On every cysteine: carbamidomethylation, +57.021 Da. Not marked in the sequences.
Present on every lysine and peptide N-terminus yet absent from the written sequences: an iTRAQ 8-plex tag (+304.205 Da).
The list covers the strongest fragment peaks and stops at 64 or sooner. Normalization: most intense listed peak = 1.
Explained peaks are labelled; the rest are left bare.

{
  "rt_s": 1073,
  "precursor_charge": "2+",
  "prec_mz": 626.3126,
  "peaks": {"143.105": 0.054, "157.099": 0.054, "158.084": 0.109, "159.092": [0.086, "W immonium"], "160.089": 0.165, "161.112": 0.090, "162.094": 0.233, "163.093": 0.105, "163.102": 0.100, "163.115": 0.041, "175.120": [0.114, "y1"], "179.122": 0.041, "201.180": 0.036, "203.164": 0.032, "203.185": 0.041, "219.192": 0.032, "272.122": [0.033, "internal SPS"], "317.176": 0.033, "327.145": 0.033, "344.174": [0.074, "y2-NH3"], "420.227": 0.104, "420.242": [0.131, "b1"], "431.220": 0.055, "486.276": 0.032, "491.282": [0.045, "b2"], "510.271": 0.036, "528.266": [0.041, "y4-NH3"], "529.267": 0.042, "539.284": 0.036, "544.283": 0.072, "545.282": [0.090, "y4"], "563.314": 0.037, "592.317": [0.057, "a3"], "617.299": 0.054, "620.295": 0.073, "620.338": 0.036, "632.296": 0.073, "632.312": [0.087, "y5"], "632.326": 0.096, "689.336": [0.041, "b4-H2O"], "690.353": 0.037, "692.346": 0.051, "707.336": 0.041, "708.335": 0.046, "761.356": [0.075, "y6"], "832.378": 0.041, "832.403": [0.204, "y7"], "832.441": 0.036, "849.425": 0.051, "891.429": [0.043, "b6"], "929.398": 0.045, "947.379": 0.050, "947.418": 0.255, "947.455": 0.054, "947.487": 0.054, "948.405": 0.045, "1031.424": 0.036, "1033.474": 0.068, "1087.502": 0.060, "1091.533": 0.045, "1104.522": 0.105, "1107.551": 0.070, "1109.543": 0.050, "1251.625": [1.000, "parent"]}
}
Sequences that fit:
#1 DAESPSWR, probability 0.99
PTMs: only the fixed ones | Molecular formula: C47[13C]7H82N15[15N]O18 | Monoisotopic mass: 1250.6198 Da | Mass error: -7.3 ppm | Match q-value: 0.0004 | Taxon: Felis catus | Observed mass: 1250.611 Da

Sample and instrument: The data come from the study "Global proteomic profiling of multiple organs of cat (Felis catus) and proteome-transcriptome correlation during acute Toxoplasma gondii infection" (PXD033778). Sample from Felis catus. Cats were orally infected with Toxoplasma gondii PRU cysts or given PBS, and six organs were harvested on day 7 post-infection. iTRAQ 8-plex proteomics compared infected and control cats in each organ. Sample conditions: time: 7 days post-infection. Protease used: trypsin. Mass spectrometer: TripleTOF 5600.